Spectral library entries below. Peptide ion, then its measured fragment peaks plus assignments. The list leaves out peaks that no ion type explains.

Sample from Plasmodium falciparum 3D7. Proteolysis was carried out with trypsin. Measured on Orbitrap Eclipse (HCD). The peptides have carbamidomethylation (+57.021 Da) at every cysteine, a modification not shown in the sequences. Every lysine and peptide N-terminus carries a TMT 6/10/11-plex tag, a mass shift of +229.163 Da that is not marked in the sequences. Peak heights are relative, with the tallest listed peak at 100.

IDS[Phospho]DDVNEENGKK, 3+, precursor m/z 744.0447
230.170=100.0 tag ion,
315.259=16.5 a1,
343.254=14.0 b1,
376.276=22.4 y1,
395.781=5.4 y3++,
452.803=9.5 y4++,
458.281=29.1 b2,
517.324=7.3 y5++,
527.303=7.2 b3-H3PO4,
581.846=4.0 y6++,
638.867=5.2 y7++,
642.330=11.8 b4-H3PO4,
688.401=11.1 y8++,
711.387=26.8 precursor-H3PO4+++,
745.915=7.1 y9++,
757.357=20.9 b5-H3PO4,
790.555=6.7 y3,
837.938=4.1 y11-H3PO4++,
855.333=5.5 b5,
895.452=7.0 y12-H3PO4++,
904.598=7.0 y4,
970.469=4.8 b7-H3PO4,
1033.640=4.1 y5,
1099.511=4.2 b8-H3PO4,
1276.726=4.5 y7
Certainty: very high, 99%

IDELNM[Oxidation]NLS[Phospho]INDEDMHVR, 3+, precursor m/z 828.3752
110.071=25.7 immonium H,
175.119=28.5 y1,
230.170=53.5 tag ion,
262.086=9.3 internal NM[Oxidation],
269.107=10.6 internal MH,
274.188=15.3 y2,
315.260=16.7 a1,
343.255=24.8 b1,
394.220=11.6 y3-NH3,
411.247=19.2 y3,
458.282=61.0 b2,
542.287=61.9 y4,
559.330=21.7 a3,
587.324=100.0 b3,
657.314=15.6 y5,
672.414=15.8 a4,
700.409=63.8 b4,
768.346=9.3 y6-H2O,
786.357=28.7 y6,
786.456=13.7 a5,
814.451=78.1 b5,
897.489=15.1 b6-CH4SO,
901.384=20.8 y7,
961.487=8.7 b6,
998.402=14.7 y8-NH3,
1011.531=10.3 b7-CH4SO,
1015.426=46.0 y8,
1128.510=9.6 y9,
1197.531=18.7 y10-H3PO4,
1310.615=9.1 y11-H3PO4,
1311.619=9.7 y11-H3PO4 M+1
Certainty: very high, 99%

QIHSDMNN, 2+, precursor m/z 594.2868
110.071=31.9 immonium H,
133.061=4.9 y1,
203.066=2.5 internal SD,
219.080=4.0 internal DM-CO,
225.098=2.9 internal HS,
230.077=6.3 y2-NH3,
230.170=11.8 tag ion,
246.091=2.9 internal MN,
247.075=2.6 internal DM,
247.104=3.9 y2,
322.115=2.5 internal HSD-H2O,
330.234=9.9 a1,
339.200=5.0 b4-H2O++,
340.125=6.0 internal HSD,
348.206=15.3 b4++,
358.229=54.8 b1,
396.714=31.0 b5-H2O++,
405.719=100.0 b5++,
443.318=14.5 a2,
471.240=4.4 b6++,
471.313=66.5 b2,
519.748=3.2 b7-NH3++,
528.261=2.6 b7++,
580.377=8.2 a3,
608.372=14.8 b3,
695.404=3.1 b4,
810.431=18.0 b5
Certainty: very high, 99%